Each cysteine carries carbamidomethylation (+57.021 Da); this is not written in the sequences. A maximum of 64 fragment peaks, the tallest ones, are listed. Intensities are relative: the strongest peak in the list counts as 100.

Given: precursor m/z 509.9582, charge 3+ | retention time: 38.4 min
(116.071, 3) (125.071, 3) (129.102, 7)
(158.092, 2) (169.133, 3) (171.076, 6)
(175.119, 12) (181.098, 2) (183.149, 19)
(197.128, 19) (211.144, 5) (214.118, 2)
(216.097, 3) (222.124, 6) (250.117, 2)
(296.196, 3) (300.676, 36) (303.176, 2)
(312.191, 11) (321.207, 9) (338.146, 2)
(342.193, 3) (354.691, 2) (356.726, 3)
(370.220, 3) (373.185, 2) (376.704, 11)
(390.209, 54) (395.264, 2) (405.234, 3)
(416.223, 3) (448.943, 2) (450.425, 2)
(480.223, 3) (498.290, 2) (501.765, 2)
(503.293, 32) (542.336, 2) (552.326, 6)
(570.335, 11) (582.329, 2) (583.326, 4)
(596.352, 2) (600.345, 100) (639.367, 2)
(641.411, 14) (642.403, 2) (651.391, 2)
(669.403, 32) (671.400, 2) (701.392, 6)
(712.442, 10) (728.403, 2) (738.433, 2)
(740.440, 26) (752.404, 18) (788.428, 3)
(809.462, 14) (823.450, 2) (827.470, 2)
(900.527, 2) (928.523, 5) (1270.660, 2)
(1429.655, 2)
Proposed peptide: RGRLSVASTPISQR
Confidence: 0.90
Modified residues: none; Formula: C63H114N24O20; Mass error: -7.4 ppm; Observed mass: 1526.853 Da; Residues whose order the peaks leave open: R1-V6
Annotation: 175.119 is y1, 303.176 is y2, 390.209 is y3, 503.293 is y4, 600.345 is y5, 300.676 is y5++, 701.392 is y6, 788.428 is y7, 669.403 is b6, 740.440 is b7, 827.470 is b8, 928.523 is b9, 158.092 is y1-NH3, 373.185 is y3-NH3, 582.329 is y5-H2O, 583.326 is y5-NH3, 342.193 is y6-H2O++, 552.326 is b5-H2O, 809.462 is b8-H2O, 405.234 is b8-H2O++, 183.149 is int. PI-CO, 211.144 is int. PI, 216.097 is int. SQ, 312.191 is int. TPI

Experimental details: This sample is of Homo sapiens origin. Fragmentation mode: HCD.